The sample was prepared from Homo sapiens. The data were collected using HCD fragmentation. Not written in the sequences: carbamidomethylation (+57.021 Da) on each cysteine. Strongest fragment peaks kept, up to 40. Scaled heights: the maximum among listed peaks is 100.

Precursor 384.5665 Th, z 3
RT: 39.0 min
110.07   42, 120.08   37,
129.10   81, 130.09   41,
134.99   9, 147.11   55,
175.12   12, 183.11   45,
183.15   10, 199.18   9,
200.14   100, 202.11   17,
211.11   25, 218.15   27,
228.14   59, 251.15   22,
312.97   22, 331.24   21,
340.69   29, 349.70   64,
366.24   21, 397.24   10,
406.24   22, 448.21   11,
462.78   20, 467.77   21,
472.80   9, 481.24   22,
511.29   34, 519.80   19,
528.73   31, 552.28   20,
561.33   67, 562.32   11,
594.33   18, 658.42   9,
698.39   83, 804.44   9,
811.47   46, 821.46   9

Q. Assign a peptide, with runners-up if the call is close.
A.
1. LNLLHTELAK (0.99)

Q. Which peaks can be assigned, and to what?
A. 110.07 imm H; 129.10 y1-H2O+; 130.09 y1-NH3+; 147.11 y1+; 200.14 a2+; 211.11 b2-NH3+; 218.15 y2+; 228.14 b2+; 251.15 internal LH; 331.24 y3+; 340.69 y6-H2O++; 349.70 y6++; 397.24 y7-H2O++; 406.24 y7++; 462.78 y8++; 467.77 b8++; 481.24 internal LHTE; 511.29 y9-NH3++; 519.80 y9++; 561.33 y5+; 698.39 y6+; 804.44 b7-NH3+; 811.47 y7+; 821.46 b7+

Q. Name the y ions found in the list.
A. y1, y2, y3, y5, y6, y7, y8 and y9.